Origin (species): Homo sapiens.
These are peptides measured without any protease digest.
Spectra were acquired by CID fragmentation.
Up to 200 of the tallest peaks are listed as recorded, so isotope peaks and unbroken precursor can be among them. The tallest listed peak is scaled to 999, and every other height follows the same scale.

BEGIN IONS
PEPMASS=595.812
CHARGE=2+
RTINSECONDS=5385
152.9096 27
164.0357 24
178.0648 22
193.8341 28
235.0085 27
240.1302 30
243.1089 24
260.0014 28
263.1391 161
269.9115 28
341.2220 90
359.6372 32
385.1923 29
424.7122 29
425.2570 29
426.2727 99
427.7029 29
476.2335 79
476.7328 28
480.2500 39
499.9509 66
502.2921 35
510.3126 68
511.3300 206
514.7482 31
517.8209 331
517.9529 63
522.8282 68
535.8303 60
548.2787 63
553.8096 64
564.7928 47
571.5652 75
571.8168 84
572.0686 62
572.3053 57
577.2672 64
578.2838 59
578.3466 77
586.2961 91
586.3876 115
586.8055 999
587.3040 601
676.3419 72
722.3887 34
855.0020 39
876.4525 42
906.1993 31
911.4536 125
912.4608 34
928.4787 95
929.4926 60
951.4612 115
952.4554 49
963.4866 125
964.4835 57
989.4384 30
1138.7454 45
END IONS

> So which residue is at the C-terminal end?
F, phenylalanine.

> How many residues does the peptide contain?
Length: 10 residues.

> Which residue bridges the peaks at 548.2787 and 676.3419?
The residue matching the gap of 128.0632 is glutamine (Q), residue mass 128.0586.

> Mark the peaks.
263.1391 [y2]; 548.2787 [y4]; 676.3419 [y5]; 876.4525 [y7]; 963.4866 [y8]; 928.4787 [b8]; 911.4536 [b8-NH3]; 586.8055 [precursor-H2O^2+]; 587.3040 [precursor-H2O^2+ isotope]; 912.4608 [b8-NH3 isotope]; 964.4835 [y8 isotope]

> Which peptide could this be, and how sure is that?
- QVSSLQREPF, 99%

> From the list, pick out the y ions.
y2, y4, y5, y7 and y8.